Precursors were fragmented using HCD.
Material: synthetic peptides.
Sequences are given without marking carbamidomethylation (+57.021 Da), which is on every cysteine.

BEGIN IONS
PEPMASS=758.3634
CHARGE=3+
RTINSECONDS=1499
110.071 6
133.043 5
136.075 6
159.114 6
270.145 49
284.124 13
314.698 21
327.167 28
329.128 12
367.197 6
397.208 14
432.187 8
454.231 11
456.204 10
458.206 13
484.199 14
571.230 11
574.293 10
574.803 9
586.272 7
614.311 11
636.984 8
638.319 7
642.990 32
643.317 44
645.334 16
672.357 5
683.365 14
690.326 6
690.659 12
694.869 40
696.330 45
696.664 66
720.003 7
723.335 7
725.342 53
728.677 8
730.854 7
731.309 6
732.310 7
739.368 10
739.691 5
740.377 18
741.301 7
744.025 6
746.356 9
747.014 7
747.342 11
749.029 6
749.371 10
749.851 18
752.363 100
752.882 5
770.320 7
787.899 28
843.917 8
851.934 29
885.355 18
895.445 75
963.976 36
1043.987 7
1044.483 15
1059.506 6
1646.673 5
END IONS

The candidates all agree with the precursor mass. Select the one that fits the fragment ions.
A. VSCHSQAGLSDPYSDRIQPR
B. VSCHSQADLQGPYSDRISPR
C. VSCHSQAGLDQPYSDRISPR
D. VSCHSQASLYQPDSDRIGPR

B - VSCHSQADLQGPYSDRISPR.

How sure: 99%
Marked peaks: 110.071 imm H | 133.043 imm C(cam) | 136.075 imm Y | 159.114 a2 | 314.698 y5++ | 329.128 b3-H2O | 456.204 a4 | 484.199 b4 | 571.230 b5 | 574.293 y10++ | 638.319 y11++ | 642.990 y17+++ | 694.869 y12++ | 696.330 y18+++ | 696.664 y18+++ isotope | 725.342 y19+++ | 752.363 precursor-H2O+++ | 770.320 b7 | 787.899 y14++ | 851.934 y15++ | 885.355 b8 | 895.445 y16++ | 963.976 y17++ | 1043.987 y18++ | 1044.483 y18++ isotope